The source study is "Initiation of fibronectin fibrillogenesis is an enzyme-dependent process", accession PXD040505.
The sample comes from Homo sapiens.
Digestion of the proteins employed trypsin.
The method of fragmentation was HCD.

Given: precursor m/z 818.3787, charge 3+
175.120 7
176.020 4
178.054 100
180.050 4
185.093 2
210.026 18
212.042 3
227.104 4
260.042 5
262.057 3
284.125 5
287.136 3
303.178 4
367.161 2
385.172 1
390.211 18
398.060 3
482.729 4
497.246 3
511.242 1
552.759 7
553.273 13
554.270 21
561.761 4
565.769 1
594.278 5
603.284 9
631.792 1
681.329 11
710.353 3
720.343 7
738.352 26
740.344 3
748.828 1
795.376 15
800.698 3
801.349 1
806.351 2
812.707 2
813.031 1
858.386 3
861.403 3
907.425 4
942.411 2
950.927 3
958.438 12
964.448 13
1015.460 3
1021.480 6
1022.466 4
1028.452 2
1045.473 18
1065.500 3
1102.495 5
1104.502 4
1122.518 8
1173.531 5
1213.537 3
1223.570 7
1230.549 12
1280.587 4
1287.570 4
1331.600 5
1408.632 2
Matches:
* [Carbamidomethyl]-RPGGEPSPEGTTGQSYNQYSQR - low
* RPGGE[Carbamidomethyl]PSPEGTTGQSYNQYSQR - very low
The doubt is over which residue is modified.
Identified fragments for the leading candidate: y1 (175.12), y2 (303.18), y3 (390.21), y4 (553.27), y5 (681.33), y6 (795.38), y7 (958.44), y8 (1045.47), y9 (1173.53), y10 (1230.55), y11 (1331.60), y15²⁺ (858.39), b5 (554.27), b7 (738.35), b9 (964.45), b9²⁺ (482.73), b10 (1021.48), b10²⁺ (511.24), b11 (1122.52), b11²⁺ (561.76), b12 (1223.57), b13 (1280.59), b18²⁺ (950.93), y8-NH3 (1028.45), y10-NH3 (1213.54), y14-NH3²⁺ (801.35), b7-H2O (720.34), b11-H2O (1104.50), b11-H2O²⁺ (552.76), b12-H2O²⁺ (603.28), b13-H2O²⁺ (631.79), b18-NH3²⁺ (942.41), prec-NH3³⁺ (812.71), internal PS (185.09), internal EP (227.10), internal GEP (284.13), internal TGQ (287.14), internal PEGT (385.17)